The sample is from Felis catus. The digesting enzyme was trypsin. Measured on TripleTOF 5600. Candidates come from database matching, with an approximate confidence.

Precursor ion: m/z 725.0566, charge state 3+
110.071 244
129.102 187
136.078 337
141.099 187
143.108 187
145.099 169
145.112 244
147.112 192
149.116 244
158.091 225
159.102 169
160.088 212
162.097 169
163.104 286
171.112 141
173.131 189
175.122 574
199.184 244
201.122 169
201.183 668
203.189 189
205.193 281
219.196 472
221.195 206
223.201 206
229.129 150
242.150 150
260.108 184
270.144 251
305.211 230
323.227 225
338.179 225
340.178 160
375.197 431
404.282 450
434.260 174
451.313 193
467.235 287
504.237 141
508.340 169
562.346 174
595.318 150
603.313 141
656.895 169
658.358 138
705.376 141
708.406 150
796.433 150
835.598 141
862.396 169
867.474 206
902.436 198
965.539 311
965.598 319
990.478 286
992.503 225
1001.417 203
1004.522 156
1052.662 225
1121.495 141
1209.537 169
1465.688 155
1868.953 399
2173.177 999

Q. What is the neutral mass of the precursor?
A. First m/z − 1.00728, then × 3: 2172.148 Da.

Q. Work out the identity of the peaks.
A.
2173.18,p+
175.12,y1+
404.28,b1+
375.20,y3+
990.48,y8+
305.21,cleaved tag
1052.66,b4+
158.09,y1-NH3+
862.40,y7+
504.24,y4+
603.31,y5+
1121.50,y9+

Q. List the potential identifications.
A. (itraq8)-VK(itraq8)ESMQMQVEAER [firm, 99%]

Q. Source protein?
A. Band 7 domain-containing protein (STOML2, A0ABI7WXV1), residues 255 to 267.